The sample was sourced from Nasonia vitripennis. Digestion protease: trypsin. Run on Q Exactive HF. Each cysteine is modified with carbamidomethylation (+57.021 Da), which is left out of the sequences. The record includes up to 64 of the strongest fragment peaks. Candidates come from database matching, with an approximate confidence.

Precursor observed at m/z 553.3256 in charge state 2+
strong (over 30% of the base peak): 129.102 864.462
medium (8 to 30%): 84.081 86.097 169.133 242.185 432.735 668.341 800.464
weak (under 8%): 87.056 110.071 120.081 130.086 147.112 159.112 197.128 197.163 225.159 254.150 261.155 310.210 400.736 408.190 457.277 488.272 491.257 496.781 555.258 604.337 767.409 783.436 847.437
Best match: IKPVLFM[Oxidation]NK (firm)
Monoisotopic mass: 1104.6365 Da
Mass error: +0.1 ppm
Share of listed intensity explained: 89%
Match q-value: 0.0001
Protein match: Tr-type G domain-containing protein (A0A7M7G7I0)
Protein positions: 155-163
Protein's organism: Nasonia vitripennis
Order not shown by the fragments: none
Interpreted peaks:
| m/z | ion |
|---|---|
| 147.11 | y1 |
| 261.16 | y2 |
| 408.19 | y3 |
| 555.26 | y4 |
| 668.34 | y5 |
| 767.41 | y6 |
| 864.46 | y7 |
| 432.74 | y7^2+ |
| 496.78 | y8^2+ |
| 242.19 | b2 |
| 129.10 | y1-H2O |
| 130.09 | y1-NH3 |
| 491.26 | y4-CH4SO |
| 800.46 | y7-CH4SO |
| 847.44 | y7-NH3 |
| 400.74 | y7-CH4SO^2+ |
| 488.27 | y8-NH3^2+ |
| 225.16 | b2-NH3 |
| 310.21 | int(PVL) |
| 457.28 | int(PVLF) |
| 84.08 | imm(K-NH3) |
| 86.10 | imm(L/I) |
| 87.06 | imm(N) |
| 120.08 | imm(F) |